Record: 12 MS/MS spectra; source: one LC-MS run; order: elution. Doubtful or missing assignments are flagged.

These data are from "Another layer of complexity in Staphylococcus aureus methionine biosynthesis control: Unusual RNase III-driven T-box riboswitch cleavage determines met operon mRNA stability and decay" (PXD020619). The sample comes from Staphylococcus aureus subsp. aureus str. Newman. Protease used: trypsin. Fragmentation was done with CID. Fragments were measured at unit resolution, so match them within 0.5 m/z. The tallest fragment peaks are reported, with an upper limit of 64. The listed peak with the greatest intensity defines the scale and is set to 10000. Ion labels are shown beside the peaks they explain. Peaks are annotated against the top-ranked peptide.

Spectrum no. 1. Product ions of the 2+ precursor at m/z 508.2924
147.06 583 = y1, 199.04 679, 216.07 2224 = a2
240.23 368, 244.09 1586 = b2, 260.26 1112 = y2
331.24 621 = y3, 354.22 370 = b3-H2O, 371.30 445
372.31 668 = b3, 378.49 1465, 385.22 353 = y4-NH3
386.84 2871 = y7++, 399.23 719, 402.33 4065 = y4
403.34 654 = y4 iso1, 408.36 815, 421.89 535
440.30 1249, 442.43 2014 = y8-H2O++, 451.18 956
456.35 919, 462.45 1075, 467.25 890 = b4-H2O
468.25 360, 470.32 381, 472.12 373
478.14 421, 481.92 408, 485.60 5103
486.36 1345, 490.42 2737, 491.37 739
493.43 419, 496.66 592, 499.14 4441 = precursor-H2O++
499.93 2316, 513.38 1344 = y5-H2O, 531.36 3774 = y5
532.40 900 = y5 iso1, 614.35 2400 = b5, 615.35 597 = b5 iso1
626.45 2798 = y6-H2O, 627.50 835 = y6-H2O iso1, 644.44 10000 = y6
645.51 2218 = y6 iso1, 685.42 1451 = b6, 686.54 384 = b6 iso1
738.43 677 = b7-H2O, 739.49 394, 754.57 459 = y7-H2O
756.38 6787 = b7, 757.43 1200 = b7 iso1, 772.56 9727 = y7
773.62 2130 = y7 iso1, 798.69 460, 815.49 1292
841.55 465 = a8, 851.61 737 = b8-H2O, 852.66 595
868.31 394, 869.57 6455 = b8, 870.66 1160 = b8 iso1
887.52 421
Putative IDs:
#1 [Carbamidomethyl]-GEKLEAAIK: fairly high, 90%
Monoisotopic mass: 1014.5710 Da
Mass error: -0.7 ppm
Cleavages seen: 7 of 8
Residues the ladder does not order: G1-E2

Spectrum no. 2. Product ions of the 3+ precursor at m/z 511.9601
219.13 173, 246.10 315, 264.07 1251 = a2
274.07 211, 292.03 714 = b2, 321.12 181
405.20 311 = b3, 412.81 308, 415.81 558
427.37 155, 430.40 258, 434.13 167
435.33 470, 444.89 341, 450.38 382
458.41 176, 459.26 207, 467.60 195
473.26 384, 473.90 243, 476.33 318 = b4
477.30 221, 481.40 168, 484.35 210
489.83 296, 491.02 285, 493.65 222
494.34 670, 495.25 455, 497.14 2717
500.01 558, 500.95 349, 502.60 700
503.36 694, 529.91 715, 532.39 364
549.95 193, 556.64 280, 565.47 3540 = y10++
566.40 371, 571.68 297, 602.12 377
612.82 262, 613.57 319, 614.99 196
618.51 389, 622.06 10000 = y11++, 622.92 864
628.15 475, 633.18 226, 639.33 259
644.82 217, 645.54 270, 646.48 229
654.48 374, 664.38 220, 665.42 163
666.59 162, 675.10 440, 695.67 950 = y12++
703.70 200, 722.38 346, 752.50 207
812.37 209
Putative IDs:
#1 [Carbamidomethyl]-SFLALDKENAIKK: medium, 80%
#2 something unlisted: very low, 20%

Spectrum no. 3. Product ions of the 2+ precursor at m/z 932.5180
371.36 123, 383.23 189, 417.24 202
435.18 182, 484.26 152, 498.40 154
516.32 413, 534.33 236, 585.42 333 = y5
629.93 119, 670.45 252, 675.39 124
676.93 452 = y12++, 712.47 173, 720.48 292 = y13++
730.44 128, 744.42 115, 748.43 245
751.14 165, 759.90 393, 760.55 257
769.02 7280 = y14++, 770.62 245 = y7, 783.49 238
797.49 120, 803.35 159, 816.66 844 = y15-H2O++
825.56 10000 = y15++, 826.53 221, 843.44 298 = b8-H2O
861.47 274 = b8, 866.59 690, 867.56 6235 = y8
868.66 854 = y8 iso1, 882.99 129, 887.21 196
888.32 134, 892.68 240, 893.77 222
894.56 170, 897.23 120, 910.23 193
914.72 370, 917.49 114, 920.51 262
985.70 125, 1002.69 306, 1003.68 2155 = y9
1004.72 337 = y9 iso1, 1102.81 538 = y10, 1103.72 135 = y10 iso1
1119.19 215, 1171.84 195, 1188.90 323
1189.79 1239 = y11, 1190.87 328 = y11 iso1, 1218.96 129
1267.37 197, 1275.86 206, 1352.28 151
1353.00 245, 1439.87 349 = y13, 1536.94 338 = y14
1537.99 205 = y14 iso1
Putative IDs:
#1 VDIPSYSVK[Label:13C(6)15N(2)]PGQTISVR[Label:13C(6)15N(4)]: high, 99%
Monoisotopic mass: 1863.0221 Da
Mass error: -0.3 ppm
Cleavages seen: 10 of 16
Residues the ladder does not order: V1-D2, G11-Q12, T13-R17

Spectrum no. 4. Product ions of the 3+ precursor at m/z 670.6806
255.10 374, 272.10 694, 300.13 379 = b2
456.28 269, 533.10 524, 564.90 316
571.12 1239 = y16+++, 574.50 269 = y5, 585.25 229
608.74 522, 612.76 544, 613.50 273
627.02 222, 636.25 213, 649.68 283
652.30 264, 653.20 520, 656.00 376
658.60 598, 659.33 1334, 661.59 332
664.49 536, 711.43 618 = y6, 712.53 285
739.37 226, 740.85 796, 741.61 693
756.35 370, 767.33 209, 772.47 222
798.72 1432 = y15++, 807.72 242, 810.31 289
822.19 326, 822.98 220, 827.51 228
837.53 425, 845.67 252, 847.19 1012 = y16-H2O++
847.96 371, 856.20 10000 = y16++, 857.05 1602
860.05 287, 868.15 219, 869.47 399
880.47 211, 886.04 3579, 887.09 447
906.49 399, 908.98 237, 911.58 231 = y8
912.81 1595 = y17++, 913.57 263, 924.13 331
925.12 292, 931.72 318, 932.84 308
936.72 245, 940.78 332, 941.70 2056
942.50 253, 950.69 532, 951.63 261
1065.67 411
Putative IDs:
#1 WLN[Deamidated]DGAKPTDTVHNILSK: low, 45%
#2 something unlisted: low, 55%

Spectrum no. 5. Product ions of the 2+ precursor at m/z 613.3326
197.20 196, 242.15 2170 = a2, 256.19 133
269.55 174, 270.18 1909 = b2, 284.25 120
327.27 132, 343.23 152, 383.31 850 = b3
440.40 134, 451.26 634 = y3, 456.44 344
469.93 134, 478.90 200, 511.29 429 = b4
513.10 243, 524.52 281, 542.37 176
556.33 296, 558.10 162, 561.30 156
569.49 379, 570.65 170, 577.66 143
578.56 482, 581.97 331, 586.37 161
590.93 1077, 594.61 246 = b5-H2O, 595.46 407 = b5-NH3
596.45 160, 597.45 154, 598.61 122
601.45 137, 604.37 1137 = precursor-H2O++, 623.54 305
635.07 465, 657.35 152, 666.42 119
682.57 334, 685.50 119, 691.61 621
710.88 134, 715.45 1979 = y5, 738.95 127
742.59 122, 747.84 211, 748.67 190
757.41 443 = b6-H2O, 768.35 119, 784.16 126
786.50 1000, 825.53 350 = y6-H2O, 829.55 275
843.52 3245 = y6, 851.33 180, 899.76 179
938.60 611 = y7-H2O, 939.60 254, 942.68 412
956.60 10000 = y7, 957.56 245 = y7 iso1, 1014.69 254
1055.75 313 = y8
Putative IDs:
#1 [Carbamidomethyl]-LVIQTYFER: medium, 65%
#2 something unlisted: very low, 35%

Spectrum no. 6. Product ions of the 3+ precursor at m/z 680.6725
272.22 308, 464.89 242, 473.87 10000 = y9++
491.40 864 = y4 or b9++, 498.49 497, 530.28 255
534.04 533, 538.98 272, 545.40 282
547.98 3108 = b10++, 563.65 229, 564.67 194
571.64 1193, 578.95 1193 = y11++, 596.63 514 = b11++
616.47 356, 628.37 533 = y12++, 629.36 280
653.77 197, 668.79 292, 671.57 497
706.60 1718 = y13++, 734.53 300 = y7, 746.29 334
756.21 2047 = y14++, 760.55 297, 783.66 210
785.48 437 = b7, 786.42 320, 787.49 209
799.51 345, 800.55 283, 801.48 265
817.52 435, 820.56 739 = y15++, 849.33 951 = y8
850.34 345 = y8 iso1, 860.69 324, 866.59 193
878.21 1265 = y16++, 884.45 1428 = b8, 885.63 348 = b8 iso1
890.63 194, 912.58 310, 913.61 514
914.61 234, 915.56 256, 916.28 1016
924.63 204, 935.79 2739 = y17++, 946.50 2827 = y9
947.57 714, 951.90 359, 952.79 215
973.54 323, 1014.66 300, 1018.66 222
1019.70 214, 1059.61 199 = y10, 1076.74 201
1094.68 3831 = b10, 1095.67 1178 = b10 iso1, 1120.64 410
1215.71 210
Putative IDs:
#1 GLDDEVRVPLPN[Deamidated]GGEMNVK: fairly high, 95%
Monoisotopic mass: 2038.9994 Da
Mass error: -1.8 ppm
Cleavages seen: 11 of 18
Residues the ladder does not order: G1-L2, G13-K19

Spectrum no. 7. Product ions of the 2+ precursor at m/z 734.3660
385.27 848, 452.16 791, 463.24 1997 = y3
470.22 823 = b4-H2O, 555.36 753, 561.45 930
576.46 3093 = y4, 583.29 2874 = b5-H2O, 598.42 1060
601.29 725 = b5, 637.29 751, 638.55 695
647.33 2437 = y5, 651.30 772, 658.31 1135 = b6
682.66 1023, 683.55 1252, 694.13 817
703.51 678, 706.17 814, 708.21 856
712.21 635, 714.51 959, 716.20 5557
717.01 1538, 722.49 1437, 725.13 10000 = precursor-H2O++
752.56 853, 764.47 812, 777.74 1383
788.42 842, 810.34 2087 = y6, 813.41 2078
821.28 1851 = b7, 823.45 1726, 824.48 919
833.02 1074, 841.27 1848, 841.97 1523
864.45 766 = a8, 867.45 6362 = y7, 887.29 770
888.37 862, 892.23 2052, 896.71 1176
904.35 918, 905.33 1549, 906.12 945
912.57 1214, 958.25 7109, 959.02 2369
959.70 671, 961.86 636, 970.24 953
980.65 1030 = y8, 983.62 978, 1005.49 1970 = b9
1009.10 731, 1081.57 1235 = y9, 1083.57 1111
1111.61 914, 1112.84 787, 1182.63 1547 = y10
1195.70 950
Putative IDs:
#1 [Carbamidomethyl]-DITTLGYAIQC[Carbamidomethyl]R: medium, 70%
#2 something unlisted: very low, 30%

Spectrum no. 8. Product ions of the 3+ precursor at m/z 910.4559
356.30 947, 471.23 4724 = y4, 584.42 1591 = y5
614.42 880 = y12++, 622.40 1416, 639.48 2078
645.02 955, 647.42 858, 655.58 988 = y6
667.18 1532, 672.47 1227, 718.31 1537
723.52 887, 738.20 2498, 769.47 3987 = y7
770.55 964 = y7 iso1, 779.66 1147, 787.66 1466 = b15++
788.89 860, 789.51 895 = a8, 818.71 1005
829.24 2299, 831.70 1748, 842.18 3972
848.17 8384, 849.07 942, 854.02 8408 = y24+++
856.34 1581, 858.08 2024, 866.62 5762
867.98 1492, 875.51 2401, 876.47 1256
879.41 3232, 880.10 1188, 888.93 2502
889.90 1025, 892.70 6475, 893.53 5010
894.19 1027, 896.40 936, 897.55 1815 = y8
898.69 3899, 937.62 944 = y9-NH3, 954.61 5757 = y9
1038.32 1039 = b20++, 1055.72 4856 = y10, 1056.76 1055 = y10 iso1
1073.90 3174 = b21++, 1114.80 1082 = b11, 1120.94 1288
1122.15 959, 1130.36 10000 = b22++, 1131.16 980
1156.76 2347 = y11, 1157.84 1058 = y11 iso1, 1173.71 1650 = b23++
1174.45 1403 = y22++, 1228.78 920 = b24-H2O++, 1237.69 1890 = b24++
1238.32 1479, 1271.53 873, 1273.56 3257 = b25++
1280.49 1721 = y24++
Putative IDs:
#1 AVPDAPHEALLC[Carbamidomethyl]LDATTGQNALSQAR[Label:13C(6)15N(4)]: high, 99%
Monoisotopic mass: 2728.3478 Da
Mass error: -0.7 ppm
Cleavages seen: 15 of 25
Residues the ladder does not order: A1-V2, P3-D4, A5-L11, C12-D14

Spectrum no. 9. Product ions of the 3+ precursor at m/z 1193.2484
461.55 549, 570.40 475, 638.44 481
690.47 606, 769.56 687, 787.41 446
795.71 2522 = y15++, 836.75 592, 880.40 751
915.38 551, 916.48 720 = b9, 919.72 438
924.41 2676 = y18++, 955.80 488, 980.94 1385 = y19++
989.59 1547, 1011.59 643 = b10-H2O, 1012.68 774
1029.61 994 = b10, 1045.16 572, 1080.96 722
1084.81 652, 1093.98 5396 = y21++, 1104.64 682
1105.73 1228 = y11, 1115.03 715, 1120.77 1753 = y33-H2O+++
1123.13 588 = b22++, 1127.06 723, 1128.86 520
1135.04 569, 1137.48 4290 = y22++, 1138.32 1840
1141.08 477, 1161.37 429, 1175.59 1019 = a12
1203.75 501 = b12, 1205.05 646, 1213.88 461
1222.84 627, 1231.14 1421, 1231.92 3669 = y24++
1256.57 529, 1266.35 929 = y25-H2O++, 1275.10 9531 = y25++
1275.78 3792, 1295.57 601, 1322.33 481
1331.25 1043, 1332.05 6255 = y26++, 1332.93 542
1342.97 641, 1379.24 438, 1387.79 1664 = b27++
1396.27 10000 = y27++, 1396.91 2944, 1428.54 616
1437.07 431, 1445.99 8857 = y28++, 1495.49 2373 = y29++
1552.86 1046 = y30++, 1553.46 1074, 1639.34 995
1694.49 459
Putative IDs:
#1 LSTGDDVVELSSTSPEIGTVKEEVDAN[Deamidated]DVEGGSLK: medium, 65%
#2 something unlisted: very low, 35%

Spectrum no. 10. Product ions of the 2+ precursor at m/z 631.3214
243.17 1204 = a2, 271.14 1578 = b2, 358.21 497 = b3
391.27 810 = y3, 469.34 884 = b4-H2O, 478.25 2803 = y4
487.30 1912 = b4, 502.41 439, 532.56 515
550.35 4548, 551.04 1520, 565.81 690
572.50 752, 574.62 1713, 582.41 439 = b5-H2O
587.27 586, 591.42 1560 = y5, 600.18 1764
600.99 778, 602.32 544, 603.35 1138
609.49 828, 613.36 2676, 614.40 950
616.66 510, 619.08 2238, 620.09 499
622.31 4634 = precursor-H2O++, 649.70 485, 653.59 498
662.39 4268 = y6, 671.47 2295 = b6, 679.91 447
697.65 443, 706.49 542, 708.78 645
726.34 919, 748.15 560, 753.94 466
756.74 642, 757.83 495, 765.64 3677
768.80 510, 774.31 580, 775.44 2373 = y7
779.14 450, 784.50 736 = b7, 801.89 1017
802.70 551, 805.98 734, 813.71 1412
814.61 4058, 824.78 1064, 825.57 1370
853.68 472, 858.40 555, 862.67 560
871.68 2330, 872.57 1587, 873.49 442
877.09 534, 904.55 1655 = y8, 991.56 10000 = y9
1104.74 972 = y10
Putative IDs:
#1 [Delta:H(2)C(2)]-MLSEIAISDEK: medium, 75%
#2 something unlisted: very low, 25%

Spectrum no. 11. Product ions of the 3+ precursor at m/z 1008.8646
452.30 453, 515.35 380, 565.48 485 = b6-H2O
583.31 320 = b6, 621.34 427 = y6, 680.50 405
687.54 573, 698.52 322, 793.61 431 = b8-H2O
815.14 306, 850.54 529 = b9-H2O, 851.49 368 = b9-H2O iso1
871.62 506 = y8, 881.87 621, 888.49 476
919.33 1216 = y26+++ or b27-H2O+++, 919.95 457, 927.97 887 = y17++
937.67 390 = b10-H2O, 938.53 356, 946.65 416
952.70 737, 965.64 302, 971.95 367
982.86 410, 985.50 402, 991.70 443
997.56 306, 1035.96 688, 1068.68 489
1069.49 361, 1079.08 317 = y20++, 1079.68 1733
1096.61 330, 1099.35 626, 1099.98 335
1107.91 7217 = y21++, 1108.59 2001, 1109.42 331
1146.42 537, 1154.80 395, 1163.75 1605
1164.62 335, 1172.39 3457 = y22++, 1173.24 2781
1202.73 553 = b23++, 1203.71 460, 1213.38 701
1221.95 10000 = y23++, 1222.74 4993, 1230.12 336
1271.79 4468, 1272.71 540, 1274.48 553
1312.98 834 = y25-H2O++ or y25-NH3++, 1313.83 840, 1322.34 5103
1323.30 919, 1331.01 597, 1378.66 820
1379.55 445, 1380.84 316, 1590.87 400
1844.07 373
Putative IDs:
#1 IGVLTVVEGSTDEEAAR[Label:13C(6)15N(4)]DVAMHIAAINPK[Label:13C(6)15N(2)]: fairly high, 90%
Monoisotopic mass: 3023.5717 Da
Mass error: +0.1 ppm
Cleavages seen: 7 of 28
Residues the ladder does not order: I1-V6, S10-D12, E13-M21, H22-I23, A24-K29

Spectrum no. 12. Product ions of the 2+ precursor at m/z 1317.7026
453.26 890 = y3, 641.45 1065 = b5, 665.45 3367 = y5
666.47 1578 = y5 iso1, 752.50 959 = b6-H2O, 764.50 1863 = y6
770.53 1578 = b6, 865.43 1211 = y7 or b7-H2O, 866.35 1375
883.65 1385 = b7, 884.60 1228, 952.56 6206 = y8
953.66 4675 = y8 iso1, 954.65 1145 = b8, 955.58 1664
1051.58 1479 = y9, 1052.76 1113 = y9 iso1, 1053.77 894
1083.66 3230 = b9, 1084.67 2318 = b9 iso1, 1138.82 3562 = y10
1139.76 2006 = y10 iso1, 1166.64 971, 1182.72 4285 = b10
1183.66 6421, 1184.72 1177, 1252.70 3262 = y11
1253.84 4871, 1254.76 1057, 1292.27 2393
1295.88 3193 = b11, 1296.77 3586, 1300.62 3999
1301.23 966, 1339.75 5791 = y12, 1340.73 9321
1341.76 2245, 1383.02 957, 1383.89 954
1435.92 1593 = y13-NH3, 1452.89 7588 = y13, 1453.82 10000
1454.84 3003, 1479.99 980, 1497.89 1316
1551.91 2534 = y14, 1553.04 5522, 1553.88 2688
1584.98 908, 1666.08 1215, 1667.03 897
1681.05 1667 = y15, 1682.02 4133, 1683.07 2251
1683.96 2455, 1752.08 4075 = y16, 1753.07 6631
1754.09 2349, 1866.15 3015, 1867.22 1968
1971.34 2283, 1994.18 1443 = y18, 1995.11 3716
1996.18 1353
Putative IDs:
#1 [Carbamidomethyl]-KQLVDEIAEVLSNSVSTVIVDYR: low, 50%
#2 something unlisted: low, 50%